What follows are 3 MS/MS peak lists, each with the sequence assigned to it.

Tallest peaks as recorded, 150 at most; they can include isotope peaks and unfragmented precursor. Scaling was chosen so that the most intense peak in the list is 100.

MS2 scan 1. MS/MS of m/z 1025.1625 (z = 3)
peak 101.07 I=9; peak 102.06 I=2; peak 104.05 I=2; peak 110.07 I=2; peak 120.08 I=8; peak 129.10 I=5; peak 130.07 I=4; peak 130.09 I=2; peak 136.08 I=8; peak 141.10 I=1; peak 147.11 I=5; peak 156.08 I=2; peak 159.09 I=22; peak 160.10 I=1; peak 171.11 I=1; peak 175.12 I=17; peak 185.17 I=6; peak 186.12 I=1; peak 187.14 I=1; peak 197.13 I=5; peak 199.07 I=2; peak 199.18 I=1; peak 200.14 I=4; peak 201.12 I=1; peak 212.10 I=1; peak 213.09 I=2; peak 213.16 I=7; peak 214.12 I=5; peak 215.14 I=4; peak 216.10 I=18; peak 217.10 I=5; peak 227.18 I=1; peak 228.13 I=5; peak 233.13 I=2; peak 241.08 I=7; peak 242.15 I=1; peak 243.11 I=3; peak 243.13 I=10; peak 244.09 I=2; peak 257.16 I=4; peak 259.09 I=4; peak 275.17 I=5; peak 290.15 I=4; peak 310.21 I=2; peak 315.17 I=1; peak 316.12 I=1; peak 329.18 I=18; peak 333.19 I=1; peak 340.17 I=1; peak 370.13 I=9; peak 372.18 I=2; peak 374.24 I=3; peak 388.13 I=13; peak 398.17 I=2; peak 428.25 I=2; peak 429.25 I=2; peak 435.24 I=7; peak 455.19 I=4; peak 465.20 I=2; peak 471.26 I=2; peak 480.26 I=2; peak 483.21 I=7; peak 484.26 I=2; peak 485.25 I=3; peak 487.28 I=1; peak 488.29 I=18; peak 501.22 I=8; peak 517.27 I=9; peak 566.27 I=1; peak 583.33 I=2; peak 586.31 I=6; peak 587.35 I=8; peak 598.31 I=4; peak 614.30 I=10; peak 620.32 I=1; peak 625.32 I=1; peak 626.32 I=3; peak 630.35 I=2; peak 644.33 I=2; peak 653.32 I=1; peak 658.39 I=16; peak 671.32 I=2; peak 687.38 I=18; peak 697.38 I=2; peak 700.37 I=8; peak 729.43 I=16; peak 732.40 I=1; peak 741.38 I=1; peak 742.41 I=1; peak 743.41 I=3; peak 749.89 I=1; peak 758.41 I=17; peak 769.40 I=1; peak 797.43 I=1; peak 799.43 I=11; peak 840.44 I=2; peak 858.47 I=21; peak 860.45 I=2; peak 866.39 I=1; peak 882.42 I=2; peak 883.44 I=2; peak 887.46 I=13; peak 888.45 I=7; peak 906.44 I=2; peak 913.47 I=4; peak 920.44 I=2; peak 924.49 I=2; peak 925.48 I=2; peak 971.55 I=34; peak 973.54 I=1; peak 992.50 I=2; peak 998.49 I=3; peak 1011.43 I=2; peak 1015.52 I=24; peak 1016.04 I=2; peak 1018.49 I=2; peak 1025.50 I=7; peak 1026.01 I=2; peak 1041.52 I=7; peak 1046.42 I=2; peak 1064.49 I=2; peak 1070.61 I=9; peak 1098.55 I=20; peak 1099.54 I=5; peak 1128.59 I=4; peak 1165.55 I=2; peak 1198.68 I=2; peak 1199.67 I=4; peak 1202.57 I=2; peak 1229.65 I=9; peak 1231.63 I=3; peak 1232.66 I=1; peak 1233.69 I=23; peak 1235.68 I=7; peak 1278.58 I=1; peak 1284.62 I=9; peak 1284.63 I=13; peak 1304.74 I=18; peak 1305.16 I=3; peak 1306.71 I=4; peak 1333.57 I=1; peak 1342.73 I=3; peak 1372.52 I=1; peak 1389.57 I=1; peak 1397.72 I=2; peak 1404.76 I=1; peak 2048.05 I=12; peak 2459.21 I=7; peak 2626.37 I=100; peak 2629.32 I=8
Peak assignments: 147.11 (y1), 275.17 (y2), 374.24 (y3), 488.29 (y4), 587.35 (y5), 658.39 (y6), 729.43 (y7), 858.47 (y8), 971.55 (y9), 1070.61 (y10), 1198.68 (y11), 259.09 (b2), 388.13 (b3), 501.22 (b4), 614.30 (b5), 671.32 (b6), 882.42 (b9), 129.10 (y1-H2O), 130.09 (y1-NH3), 257.16 (y2-H2O), 471.26 (y4-NH3), 241.08 (b2-H2O), 370.13 (b3-H2O), 483.21 (b4-H2O), 653.32 (b6-H2O), 102.06 (a1), 586.31 (a5), 212.10 (internal-GPG), 242.15 (internal-AAV), 244.09 (internal-GAD), 372.18 (internal-EEL), 398.17 (internal-PGGAD), 101.07 (imm(Q)), 120.08 (imm(F))
What it could be:
1. EEELLGPGGADGSGFQDSQQVLEAAVNVQK selected as M+1, 0.90
Elemental formula: C130H206N36O50
Protein: t-SNARE coiled-coil homology domain-containing protein (Tb08.29O4.570, Q57VM3)
Order not shown by the fragments: P7-G9, A10-Q19

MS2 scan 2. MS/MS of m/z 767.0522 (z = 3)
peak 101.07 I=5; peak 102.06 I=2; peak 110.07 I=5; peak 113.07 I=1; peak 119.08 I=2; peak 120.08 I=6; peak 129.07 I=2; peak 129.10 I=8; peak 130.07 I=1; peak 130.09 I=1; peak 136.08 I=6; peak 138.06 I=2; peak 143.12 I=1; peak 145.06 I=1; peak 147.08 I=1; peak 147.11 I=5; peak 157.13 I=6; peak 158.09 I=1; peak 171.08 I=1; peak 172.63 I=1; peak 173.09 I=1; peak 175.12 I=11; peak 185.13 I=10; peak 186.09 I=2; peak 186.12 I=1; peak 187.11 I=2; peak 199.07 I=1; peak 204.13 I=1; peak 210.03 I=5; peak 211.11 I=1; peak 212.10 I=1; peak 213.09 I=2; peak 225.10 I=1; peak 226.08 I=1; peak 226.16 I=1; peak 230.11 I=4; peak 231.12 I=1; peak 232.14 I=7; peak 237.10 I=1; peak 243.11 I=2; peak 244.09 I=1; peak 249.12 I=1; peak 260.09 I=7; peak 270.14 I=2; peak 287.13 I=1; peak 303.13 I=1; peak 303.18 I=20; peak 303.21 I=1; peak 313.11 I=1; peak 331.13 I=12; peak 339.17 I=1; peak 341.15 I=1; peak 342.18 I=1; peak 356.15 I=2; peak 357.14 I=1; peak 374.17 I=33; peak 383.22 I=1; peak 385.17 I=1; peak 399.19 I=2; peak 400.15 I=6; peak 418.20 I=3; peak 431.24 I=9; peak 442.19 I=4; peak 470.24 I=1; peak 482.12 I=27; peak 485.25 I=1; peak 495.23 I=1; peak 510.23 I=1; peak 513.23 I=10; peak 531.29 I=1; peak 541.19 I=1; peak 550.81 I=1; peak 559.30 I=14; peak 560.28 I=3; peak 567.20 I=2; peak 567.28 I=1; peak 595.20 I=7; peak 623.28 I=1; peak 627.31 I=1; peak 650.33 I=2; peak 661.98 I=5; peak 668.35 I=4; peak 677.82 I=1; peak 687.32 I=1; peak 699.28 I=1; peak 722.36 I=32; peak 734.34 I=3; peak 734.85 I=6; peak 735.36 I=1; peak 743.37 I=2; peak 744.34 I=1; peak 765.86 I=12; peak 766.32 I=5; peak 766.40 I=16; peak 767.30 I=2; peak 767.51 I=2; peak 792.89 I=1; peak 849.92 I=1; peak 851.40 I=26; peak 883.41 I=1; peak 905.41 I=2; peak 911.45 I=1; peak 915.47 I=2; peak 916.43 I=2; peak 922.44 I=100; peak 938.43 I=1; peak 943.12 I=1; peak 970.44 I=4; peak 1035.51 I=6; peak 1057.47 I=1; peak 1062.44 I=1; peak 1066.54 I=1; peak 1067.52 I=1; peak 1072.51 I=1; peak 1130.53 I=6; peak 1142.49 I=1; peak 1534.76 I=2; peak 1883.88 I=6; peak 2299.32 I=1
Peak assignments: 175.12 (y1), 303.18 (y2), 418.20 (y3), 531.29 (y4), 668.35 (y5), 916.43 (y7), 1130.53 (y9), 743.37 (y12^2), 792.89 (y13^2), 849.92 (y14^2), 1883.88 (y16), 185.13 (b2), 158.09 (y1-NH3), 650.33 (y5-H2O), 399.19 (y6-H2O^2), 734.85 (y12-NH3^2), 157.13 (a2), 101.07 (imm(Q)), 110.07 (imm(H))
What it could be:
1. IATQGQNVQNIDVTM[+15.9949]HIDQR selected as M+2, 0.99
Elemental formula: C94H157N31O34S
Protein: Transmembrane protein (Tb07.26A24.380, Q57X92)
Order not shown by the fragments: I1-A2, T3-Q4, G5-Q6, Q9-I11, D12-V13, T14-M15

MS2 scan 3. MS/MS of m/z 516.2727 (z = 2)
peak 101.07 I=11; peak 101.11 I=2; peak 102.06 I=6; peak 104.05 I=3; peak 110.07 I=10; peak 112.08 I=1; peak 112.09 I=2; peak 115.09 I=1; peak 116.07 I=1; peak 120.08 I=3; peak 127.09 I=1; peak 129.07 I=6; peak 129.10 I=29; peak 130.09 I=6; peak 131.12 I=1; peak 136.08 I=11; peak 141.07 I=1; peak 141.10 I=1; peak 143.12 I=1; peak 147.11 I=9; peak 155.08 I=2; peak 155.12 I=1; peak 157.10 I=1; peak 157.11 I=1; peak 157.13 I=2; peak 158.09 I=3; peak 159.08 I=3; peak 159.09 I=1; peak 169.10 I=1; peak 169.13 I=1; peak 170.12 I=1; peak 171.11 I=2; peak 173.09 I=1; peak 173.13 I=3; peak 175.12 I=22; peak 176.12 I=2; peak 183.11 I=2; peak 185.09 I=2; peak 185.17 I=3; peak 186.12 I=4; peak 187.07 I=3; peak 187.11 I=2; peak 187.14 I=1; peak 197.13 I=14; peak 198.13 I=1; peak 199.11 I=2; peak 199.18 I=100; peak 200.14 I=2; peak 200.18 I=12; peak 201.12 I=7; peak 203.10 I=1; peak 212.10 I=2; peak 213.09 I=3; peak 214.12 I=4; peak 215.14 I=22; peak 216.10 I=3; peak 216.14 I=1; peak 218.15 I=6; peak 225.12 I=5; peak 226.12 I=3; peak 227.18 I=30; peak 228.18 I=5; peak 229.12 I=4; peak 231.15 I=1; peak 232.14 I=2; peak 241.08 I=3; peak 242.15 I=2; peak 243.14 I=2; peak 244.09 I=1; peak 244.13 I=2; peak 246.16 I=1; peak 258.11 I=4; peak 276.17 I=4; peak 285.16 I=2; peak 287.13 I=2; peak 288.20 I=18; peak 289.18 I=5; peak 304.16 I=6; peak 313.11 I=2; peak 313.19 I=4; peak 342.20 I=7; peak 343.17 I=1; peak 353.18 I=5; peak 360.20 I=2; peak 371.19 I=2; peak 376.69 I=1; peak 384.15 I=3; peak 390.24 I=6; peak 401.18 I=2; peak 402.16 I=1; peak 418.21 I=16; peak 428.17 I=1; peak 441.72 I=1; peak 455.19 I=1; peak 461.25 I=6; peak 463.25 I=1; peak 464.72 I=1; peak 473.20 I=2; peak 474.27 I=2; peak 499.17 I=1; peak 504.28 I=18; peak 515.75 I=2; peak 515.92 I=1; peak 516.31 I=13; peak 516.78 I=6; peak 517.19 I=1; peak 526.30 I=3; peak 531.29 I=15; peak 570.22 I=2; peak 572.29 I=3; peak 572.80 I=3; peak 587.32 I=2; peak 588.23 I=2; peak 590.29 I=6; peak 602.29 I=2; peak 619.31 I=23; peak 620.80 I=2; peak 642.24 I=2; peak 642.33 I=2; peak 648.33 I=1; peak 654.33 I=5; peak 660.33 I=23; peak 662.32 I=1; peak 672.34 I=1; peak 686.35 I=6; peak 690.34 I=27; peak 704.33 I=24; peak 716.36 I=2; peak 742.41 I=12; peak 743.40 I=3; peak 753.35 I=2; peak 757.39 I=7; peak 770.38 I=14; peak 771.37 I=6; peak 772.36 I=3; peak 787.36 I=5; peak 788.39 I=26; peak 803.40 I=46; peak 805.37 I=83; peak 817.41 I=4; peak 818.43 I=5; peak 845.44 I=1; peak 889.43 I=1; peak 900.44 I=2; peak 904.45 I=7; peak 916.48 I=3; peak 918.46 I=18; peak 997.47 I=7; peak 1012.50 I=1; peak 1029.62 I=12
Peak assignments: 147.11 (y1), 218.15 (y2), 289.18 (y3), 390.24 (y4), 504.28 (y5), 619.31 (y6), 690.34 (y7), 805.37 (y8), 918.46 (y9), 227.18 (b2), 342.20 (b3), 129.10 (y1-H2O), 130.09 (y1-NH3), 200.14 (y2-H2O), 201.12 (y2-NH3), 244.13 (y5-NH3^2), 787.36 (y8-H2O), 900.44 (y9-H2O), 199.18 (a2), 287.13 (internal-NTA), 402.16 (internal-AN[+0.9840]NT), 101.11 (imm(K)), 200.18 (a2+i), 228.18 (b2+i)
What it could be:
1. LLDAN[+0.9840]NTAAK, 0.95
Elemental formula: C43H74N12O17
Protein: Uncharacterized protein (Tb07.8P12.730, Q57U03)
Order not shown by the fragments: none

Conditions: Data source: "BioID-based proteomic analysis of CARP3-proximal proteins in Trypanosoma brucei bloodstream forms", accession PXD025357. Species: Trypanosoma brucei. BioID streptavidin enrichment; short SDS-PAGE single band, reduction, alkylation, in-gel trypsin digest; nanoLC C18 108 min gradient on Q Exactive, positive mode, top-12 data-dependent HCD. The sample was digested using trypsin. Analysis was carried out on Q Exactive. Fragment peaks have been charge-reduced to 1+ wherever their charge could be determined.